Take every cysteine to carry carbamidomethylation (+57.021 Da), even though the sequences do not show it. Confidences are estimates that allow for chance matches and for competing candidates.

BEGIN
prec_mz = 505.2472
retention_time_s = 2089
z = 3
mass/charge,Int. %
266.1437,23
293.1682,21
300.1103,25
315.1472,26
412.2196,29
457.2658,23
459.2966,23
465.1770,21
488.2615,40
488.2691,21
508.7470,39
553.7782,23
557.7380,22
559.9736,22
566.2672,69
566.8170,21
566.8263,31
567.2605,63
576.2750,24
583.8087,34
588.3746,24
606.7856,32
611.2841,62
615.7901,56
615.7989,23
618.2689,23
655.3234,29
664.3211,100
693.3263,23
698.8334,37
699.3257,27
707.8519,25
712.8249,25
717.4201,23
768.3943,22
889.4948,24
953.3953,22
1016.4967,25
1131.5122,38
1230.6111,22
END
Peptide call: VSPVDGGYKFEGMK
Certainty: fairly confident
Calculated monoisotopic mass: 1512.7283 Da; From protein: Crotonobetainyl-CoA reductase (NEF87_000713, A0ABY6HLN8); Position in protein: 174-187; Neutral mass: 1512.720 Da; Stretches of unproven order: V1-S2, G6-K9, F10-K14
Fragment annotation:
465.1770 → FEGM internal
508.7470 → y9 2+
557.7380 → y10-NH3 2+
566.2672 → y10 2+
606.7856 → y11-H2O 2+
611.2841 → y5
615.7989 → y11 2+
655.3234 → y12-H2O 2+
664.3211 → y12 2+
698.8334 → y13-H2O 2+
699.3257 → y13-NH3 2+
1016.4967 → y9
1131.5122 → y10

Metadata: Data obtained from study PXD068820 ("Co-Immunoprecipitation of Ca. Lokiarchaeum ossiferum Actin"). The sample was obtained from Candidatus Lokiarchaeum ossiferum. Conditions of this sample: material: formaldehyde-crosslinked cell lysate; treatment: anti-Lokiactin antibody pull-down; extract: immunoprecipitation, on-bead digest. The enzyme used for digestion was trypsin. Acquisition instrument: timsTOF HT.